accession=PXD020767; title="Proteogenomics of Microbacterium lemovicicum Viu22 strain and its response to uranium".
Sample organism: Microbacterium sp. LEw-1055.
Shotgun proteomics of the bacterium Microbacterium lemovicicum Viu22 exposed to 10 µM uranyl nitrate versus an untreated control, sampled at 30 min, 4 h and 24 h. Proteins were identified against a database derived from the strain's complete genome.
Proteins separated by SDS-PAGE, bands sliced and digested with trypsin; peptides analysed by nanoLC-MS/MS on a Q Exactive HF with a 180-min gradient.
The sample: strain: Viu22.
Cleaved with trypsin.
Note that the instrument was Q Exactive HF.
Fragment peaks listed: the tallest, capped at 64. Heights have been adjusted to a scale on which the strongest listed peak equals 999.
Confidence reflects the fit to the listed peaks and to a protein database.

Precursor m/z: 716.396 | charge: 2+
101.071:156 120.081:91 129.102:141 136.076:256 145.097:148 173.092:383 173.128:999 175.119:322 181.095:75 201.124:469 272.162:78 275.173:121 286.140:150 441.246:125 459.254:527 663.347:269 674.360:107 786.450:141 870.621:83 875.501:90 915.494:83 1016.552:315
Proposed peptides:
* TVADVALVGFPSAGK: 90%
Mods: none
Chemical formula: C65H106N16O20
Bonds covered: 6 of 14
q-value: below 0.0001
Observed mass: 1430.777 Da
Fragment matches: {"275.173": "y3 +AGK", "459.254": "y5 +PS", "663.347": "y7 +GF", "875.501": "y9 +LV", "201.124": "b2 +TV", "272.162": "b3 +A", "129.102": "y1-H2O", "441.246": "y5-H2O", "173.128": "a2", "286.140": "internal-VAD", "120.081": "immonium F"}